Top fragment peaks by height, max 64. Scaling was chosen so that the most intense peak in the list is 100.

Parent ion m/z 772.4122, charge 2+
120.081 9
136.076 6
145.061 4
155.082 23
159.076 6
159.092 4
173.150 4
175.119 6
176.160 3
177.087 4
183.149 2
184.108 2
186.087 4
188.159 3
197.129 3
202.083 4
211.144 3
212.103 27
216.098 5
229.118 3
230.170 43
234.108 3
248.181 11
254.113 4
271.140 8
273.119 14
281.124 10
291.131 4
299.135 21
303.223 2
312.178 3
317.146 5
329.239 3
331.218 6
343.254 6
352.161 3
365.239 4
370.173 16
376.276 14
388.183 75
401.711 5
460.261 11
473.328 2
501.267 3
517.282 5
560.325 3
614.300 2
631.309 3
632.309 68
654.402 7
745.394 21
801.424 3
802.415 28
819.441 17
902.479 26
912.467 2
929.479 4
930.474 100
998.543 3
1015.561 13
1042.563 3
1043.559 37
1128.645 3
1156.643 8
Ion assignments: 177.087 [y2 +SA]; 234.108 [y3 +G]; 291.131 [y4 +G]; 388.183 [y5 +P]; 501.267 [y6 +L]; 331.218 [b1 +(+229.16)-T]; 460.261 [b2 +E]; 517.282 [b3 +G]; 632.309 [b4 +D]; 745.394 [b5 +L]; 802.415 [b6 +G]; 930.474 [b7 +Q]; 1043.559 [b8 +L]; 1156.643 [b9 +L]; 159.076 [y2-H2O]; 216.098 [y3-H2O]; 273.119 [y4-H2O]; 370.173 [y5-H2O]; 614.300 [b4-H2O]; 912.467 [b7-H2O]; 303.223 [a1]; 902.479 [a7]; 1015.561 [a8]; 1128.645 [a9]; 145.061 [GS internal]; 155.082 [PG internal]; 183.149 [LP-CO internal]; 186.087 [GQ internal]; 202.083 [GGS internal]; 211.144 [LP internal]; 212.103 [PGG internal]; 229.118 [DL internal]; 299.135 [PGGS internal]; 230.170 [cleaved tag]
First choice: (+229.16)-TEGDLGQLLPGGSA
Chance of being right: 0.99
Molecular formula: C63[13C]4H111N16[15N]O24
Theoretical neutral mass: 1542.8092 Da
Species: Homo sapiens
Neutral mass: 1542.810 Da

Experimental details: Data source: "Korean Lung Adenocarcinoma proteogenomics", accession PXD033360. Sample source (organism): Homo sapiens. Recorded for this sample: material: lung tissue; clinical group: never-smoker lung adenocarcinoma without EGFR or ALK alteration; extract: tryptic peptides, high-pH reversed-phase fraction, global proteome; fraction: 6. The protease used was trypsin. Instrument: Q Exactive; fragmentation: HCD.